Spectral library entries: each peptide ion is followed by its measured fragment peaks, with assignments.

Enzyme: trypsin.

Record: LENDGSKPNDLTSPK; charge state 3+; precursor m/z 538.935
[84.086]=0.03 / [86.100]=0.19
[129.103]=0.10 = y1-H2O / [215.137]=0.53 = a2
[216.138]=0.07 / [226.082]=0.03 = int EN-H2O
[226.155]=0.04 = y2-H2O / [230.077]=0.06 = int ND
[243.132]=0.35 = b2 / [244.095]=0.03 = int EN
[244.165]=0.19 = y2 / [255.146]=0.02
[287.097]=0.02 = int NDG / [327.125]=0.05
[329.103]=0.02 / [331.192]=0.08 = y3
[357.175]=0.04 = b3 / [374.128]=0.05 = int NDGS
[432.246]=0.08 = y4 / [440.215]=0.02 = int PNDL
[467.190]=0.02 / [472.210]=0.03 = b4
[502.222]=0.02 / [523.252]=0.03
[532.941]=0.03 = parent-H2O^3 / [545.329]=0.11 = y5
[572.835]=0.02 / [592.274]=0.02 = b11^2
[595.262]=0.02 / [610.292]=0.03
[628.296]=0.03 = int PNDLTS / [660.348]=0.03 = y6
[687.300]=0.02 / [687.378]=0.05
[756.388]=0.04 = y7-H2O / [774.401]=0.04 = y7
[835.430]=0.02 / [853.453]=0.02 = y8-H2O
[854.431]=0.03 = y8-NH3 / [871.446]=0.03 = y8
[871.460]=0.55 / [872.431]=0.11
[872.500]=0.05 / [999.559]=0.04 = y9
[999.571]=0.02 / [1086.580]=0.02 = y10
[1111.517]=0.02 / [1143.580]=0.06
[1143.598]=0.03 = y11 / [1143.615]=0.14
[1258.555]=0.02 / [1258.621]=0.12 = y12
[1258.677]=0.05 / [1354.664]=0.07 = y13-H2O
[1355.634]=0.06 = y13-NH3 / [1372.674]=1.00 = y13
[1374.657]=0.06 / [1466.718]=0.03
[1483.714]=0.15 = y14-H2O / [1501.727]=0.35 = y14
[1502.664]=0.03 / [1512.681]=0.05
[1597.764]=0.06 / [1614.804]=0.33 = parent
Posterior probability: 0.99